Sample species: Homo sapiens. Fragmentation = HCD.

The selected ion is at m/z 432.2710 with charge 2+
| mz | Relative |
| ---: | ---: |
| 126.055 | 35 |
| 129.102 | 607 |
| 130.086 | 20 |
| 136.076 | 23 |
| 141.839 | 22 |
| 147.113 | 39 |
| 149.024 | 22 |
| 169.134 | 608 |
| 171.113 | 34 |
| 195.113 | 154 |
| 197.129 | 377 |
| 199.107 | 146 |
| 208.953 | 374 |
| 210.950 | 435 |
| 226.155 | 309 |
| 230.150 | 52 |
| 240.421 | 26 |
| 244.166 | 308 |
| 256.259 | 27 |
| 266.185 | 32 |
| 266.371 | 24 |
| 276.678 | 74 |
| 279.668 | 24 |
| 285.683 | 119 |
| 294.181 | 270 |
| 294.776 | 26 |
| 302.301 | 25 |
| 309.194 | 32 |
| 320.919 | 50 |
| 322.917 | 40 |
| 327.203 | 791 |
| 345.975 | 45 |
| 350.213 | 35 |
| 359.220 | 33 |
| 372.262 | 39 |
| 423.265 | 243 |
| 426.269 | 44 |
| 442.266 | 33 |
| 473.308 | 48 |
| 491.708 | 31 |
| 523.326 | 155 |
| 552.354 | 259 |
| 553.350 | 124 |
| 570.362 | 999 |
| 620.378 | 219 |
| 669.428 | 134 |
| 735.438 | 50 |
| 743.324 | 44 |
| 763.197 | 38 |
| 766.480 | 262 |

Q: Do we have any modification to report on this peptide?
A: No reportable modification.

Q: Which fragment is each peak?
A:
147.113 y1 +K
244.166 y2 +P
372.262 y3 +K
473.308 y4 +T
570.362 y5 +P
285.683 y5^2
669.428 y6 +V
766.480 y7 +P
195.113 b2 +PP
294.181 b3 +V
620.378 b6 +PTK
359.220 b7^2 +P
129.102 y1-H2O
130.086 y1-NH3
226.155 y2-H2O
552.354 y5-H2O
276.678 y5-H2O^2
350.213 b7-H2O^2
266.185 a3
423.265 precursor-H2O^2
169.134 PV-CO internal
171.113 PT-CO internal
197.129 PV internal
199.107 PT internal
230.150 TK internal
309.194 PTK-H2O internal
327.203 PTK internal
426.269 VPTK internal
523.326 PVPTK internal

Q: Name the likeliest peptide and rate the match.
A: PPVPTKPK
ID confidence: 99%
Competing matches: none found

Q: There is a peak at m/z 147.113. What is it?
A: At m/z 147.113 the ion is y1, which denotes the last residue (K), charge 1+.

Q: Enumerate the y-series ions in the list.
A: y1, y2, y3, y4, y5, y6 and y7.